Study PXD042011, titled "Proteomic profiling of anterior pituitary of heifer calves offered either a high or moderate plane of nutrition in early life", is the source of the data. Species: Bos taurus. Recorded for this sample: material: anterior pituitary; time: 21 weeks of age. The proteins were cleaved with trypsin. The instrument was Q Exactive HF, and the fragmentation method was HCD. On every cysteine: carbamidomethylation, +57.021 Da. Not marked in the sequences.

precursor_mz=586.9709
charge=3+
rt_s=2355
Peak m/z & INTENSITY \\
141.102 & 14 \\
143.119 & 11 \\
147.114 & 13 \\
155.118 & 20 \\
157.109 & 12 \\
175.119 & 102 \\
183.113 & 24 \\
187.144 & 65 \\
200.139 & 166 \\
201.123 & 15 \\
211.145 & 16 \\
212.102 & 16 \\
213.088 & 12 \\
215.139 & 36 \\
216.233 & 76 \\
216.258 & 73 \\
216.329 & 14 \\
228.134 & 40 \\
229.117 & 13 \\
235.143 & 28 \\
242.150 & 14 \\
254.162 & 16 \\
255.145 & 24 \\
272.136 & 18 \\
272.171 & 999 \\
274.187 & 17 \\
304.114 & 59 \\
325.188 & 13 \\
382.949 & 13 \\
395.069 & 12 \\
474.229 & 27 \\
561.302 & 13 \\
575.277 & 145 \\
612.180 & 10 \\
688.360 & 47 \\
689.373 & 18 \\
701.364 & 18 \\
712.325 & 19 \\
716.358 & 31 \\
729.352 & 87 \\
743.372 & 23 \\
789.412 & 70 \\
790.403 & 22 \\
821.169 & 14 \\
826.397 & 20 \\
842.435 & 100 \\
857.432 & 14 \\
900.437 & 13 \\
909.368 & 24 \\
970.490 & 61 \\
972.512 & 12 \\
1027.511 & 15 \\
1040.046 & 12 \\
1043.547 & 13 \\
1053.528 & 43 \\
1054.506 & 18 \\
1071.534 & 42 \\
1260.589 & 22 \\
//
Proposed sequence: NIDRTELQTITSDPR, almost certain, 99%
Formula: C72H123N23O28 | Monoisotopic mass: 1757.8908 Da | Error: +0.0 ppm | Backbone bonds with an ion: 9 of 14 | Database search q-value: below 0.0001 | Neutral mass: 1757.891 Da | Residues the ladder does not order: N1-I2, D3-E6, S12-D13
Labelled peaks: y1 175.119 | y2 272.171 | y4 474.229 | y5 575.277 | y6 688.360 | y7 789.412 | b2 228.134 | b6 729.352 | b7 842.435 | b8 970.490 | b9 1071.534 | y1-18 157.109 | y2-18 254.162 | y2-17 255.145 | y8-17 900.437 | b6-17 712.325 | b9-18 1053.528 | b9-17 1054.506 | a2 200.139 | a9 1043.547 | int TI-28 187.144 | int ID-28 201.123 | int DP 213.088 | int TI 215.139 | int ID 229.117 | int LQ 242.150 | int DR 272.136 | int TSD 304.114